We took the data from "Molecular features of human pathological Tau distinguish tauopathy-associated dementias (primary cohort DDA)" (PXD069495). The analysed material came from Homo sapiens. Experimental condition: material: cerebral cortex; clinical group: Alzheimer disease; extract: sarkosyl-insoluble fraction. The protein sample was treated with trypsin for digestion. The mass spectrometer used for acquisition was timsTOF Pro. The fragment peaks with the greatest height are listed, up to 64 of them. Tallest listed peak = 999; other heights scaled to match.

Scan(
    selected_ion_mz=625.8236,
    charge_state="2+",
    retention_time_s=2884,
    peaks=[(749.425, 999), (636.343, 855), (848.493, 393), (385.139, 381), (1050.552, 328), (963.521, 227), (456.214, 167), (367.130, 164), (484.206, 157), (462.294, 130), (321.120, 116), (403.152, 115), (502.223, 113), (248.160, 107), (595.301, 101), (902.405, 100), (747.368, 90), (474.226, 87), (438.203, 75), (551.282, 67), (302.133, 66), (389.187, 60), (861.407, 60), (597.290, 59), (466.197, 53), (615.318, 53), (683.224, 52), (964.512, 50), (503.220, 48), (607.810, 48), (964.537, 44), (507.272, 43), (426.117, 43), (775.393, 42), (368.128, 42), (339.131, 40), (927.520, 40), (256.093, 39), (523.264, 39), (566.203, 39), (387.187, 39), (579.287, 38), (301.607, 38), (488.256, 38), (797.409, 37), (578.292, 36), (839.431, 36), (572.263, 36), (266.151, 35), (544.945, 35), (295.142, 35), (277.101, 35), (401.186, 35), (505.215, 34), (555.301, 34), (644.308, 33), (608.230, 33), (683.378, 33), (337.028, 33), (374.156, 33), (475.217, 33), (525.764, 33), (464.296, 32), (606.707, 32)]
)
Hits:
#1 EASDVLC[+71.0371]TITK [0.99]
Modified residues: propionamide on C7; Chemical formula: C52H91N13O20S; Calculated mass: 1249.6224 Da; Mass error: +8.2 ppm; Matched intensity: 58%; Source protein: Ribosomal protein S6 kinase alpha-2 (RPS6KA2, Q15349); Residues: 508-518; Protein's organism: Homo sapiens; Observed mass: 1249.633 Da
Fragment matches: 749.425 is y(6); 636.343 is y(5); 848.493 is y(7); 385.139 is b(4)-H2O; 1050.552 is y(9); 963.521 is y(8); 484.206 is b(5)-H2O; 462.294 is y(4); 248.160 is y(2); 302.133 is int(SDV); 389.187 is int(LC[+71.0371]T); 597.290 is b(6)-H2O; 488.256 is int(VLC[+71.0371]T)